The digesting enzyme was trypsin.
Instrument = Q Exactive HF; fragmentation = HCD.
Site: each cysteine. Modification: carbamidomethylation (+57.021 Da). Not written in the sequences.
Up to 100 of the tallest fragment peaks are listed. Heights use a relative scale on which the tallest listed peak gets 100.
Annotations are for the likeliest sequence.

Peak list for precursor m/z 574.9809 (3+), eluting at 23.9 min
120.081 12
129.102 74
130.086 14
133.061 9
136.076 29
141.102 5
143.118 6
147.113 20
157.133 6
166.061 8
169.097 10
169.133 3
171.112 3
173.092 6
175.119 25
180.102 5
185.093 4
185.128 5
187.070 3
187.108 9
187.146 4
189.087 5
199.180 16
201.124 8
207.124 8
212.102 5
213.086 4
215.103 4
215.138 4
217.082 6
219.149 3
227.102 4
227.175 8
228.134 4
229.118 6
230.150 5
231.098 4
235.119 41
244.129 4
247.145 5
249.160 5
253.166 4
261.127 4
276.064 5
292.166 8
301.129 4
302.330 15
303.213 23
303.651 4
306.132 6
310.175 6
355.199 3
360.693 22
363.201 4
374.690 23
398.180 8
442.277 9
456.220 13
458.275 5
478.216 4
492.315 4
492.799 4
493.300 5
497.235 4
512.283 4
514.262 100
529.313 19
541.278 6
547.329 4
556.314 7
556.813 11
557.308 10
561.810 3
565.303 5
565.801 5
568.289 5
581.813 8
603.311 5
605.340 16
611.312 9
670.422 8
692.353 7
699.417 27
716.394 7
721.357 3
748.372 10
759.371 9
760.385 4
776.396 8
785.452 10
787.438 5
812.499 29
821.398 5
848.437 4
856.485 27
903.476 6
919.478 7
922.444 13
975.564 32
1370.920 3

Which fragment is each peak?
175.119 -> y1 +R, 303.213 -> y2 +K, 529.313 -> y4 +PE, 699.417 -> y6 +GI, 812.499 -> y7 +L, 975.564 -> y8 +Y, 556.813 -> y9 2+ +H, 605.340 -> y10 2+ +P, 514.262 -> b4, 611.312 -> b5 +P, 748.372 -> b6 +H, 374.690 -> b6 2+, 456.220 -> b7 2+ +Y, 541.278 -> b9 2+ +LG, 512.283 -> y4-NH3, 253.166 -> b2-NH3, 497.235 -> b4-NH3, 355.199 -> internal PEK, 398.180 -> internal PHY, 568.289 -> internal PHYLG, 136.076 -> imm(Y)

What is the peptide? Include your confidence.
IREDPHYLGIPEKR, 99%

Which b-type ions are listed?
b4, b5, b6, b7 and b9.

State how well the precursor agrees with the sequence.
Calc. m/z 574.9810, error -0.3 ppm.

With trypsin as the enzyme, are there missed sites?
2 (after R2 and K13).

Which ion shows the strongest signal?
The ion b4 gives the peak at m/z 514.262; it corresponds to the first 4 residues (IRED), charge 1+.